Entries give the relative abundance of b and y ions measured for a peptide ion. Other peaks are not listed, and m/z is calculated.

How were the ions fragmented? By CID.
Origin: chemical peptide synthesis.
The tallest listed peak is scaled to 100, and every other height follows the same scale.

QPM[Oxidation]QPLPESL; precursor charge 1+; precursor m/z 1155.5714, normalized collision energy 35
- 373.154=28 <b3+>
- 445.229=46 <y4+>
- 501.213=5 <b4+>
- 655.366=100 <y6+>
- 711.349=33 <b6+>
- 783.425=15 <y7+>
- 930.460=49 <y8+>
- 937.445=15 <b8+>
- 1024.477=18 <b9+>
- 1027.513=10 <y9+>

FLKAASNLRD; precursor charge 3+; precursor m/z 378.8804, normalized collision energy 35
- 134.045=4 <y1+>
- 202.119=2 <y3++>
- 230.650=2 <b4++>
- 259.140=4 <y4++>
- 261.160=14 <b2+>
- 266.168=6 <b5++>
- 290.146=13 <y2+>
- 302.656=9 <y5++>
- 309.684=7 <b6++>
- 338.175=2 <y6++>
- 366.706=4 <b7++>
- 403.230=25 <y3+>
- 423.248=2 <b8++>
- 437.741=100 <y8++>
- 460.292=17 <b4+>
- 494.283=30 <y9++>
- 501.298=9 <b9++>
- 517.273=13 <y4+>
- 531.329=6 <b5+>
- 604.305=3 <y5+>
- 618.361=4 <b6+>
- 732.404=2 <b7+>
- 746.379=2 <y7+>

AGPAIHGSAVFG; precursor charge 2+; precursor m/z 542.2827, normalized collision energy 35
- 223.108=36 <y2+>
- 297.156=1 <b4+>
- 322.176=2 <y3+>
- 381.698=2 <b9++>
- 393.213=1 <y4+>
- 410.240=3 <b5+>
- 429.727=1 <y9++>
- 431.233=14 <b10++>
- 478.253=19 <y10++>
- 504.767=90 <b11++>
- 506.764=3 <y11++>
- 674.326=5 <y7+>
- 691.352=3 <b8+>
- 762.389=9 <b9+>
- 787.410=2 <y8+>
- 861.458=100 <b10+>